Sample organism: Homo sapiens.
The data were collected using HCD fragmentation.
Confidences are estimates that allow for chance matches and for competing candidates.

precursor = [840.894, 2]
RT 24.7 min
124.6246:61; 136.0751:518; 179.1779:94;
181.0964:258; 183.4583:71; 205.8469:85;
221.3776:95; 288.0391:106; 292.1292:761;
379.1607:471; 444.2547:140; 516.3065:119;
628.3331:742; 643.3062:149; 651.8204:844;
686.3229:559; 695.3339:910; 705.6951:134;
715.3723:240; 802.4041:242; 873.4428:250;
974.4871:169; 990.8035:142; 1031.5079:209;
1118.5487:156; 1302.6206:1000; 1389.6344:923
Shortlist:
1) YQSPSSGTASSPSPATR (99%)
Modifications: none
Elemental formula: C69H109N21O28
Intensity explained: 78%
Bond coverage: 10 of 16
Species: Homo sapiens
Fragment annotation: 136.0751 (Y immonium); 292.1292 (b2); 379.1607 (b3); 444.2547 (y4); 628.3331 (y6); 643.3062 (y14-NH3++); 651.8204 (y14++); 686.3229 (y15-H2O++); 695.3339 (y15++); 715.3723 (y7); 802.4041 (y8); 873.4428 (y9); 974.4871 (y10); 1031.5079 (y11); 1118.5487 (y12); 1302.6206 (y14)